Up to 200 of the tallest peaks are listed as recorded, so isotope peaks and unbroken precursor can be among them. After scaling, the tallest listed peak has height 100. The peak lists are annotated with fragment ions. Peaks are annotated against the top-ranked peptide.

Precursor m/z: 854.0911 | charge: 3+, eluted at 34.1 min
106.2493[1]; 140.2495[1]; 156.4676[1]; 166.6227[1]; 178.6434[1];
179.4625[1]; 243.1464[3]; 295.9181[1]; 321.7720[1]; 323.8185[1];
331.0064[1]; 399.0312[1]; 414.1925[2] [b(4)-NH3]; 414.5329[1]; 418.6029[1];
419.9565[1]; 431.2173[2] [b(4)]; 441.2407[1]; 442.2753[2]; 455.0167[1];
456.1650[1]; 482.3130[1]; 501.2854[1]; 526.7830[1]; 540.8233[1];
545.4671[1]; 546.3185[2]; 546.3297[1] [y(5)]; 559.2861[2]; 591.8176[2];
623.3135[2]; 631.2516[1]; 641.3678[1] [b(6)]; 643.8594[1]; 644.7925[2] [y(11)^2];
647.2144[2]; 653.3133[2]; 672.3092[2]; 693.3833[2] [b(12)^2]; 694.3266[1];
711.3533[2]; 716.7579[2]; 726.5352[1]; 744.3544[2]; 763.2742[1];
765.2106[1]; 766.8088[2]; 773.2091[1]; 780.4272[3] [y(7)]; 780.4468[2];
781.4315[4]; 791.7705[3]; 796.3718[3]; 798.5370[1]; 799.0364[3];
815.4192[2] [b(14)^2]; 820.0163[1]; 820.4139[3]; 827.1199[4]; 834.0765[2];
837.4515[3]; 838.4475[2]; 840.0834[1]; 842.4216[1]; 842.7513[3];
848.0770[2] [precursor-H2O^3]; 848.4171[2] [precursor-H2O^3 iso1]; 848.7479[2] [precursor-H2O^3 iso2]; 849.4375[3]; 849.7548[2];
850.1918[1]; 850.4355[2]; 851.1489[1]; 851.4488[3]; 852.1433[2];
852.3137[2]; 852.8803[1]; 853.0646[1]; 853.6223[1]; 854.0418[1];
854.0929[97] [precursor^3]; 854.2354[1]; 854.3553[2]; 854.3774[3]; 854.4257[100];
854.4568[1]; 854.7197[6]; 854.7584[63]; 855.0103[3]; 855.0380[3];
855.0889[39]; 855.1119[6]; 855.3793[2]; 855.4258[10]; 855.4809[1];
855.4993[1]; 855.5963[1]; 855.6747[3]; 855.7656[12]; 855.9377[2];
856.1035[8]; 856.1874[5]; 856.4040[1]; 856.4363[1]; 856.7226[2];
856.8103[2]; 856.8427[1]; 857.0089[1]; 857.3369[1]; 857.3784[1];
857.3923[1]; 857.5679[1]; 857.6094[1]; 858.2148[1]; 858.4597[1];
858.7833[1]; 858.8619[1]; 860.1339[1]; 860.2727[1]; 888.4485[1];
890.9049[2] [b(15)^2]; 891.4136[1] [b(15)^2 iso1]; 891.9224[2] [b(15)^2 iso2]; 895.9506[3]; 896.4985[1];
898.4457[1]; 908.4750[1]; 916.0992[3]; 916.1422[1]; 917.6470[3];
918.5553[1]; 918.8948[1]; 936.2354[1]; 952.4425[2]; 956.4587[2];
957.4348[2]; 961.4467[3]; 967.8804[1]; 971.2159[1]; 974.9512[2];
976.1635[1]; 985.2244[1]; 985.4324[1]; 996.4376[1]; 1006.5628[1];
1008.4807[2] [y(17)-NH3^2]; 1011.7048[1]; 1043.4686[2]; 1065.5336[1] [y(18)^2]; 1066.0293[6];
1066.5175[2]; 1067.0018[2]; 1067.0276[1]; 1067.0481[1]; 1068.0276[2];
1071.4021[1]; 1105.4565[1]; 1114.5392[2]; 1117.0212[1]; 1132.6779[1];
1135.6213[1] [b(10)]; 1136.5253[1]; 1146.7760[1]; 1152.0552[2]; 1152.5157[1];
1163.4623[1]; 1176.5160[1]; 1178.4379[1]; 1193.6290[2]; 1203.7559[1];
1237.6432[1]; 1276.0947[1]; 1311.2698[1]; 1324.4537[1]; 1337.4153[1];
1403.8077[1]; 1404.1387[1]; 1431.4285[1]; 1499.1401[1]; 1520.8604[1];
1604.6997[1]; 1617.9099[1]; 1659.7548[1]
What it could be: {"TSNKPLMIIHHLDEC[Trioxidation]PHSQALK": "40%", "something else": "60%"}
Neutral mass: 2559.251 Da

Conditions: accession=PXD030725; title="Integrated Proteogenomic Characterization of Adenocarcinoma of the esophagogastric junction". Biological source: Homo sapiens. Conditions of this sample: material: esophagogastric junction tissue. The peptides result from digestion with trypsin. Instrument: autoflex.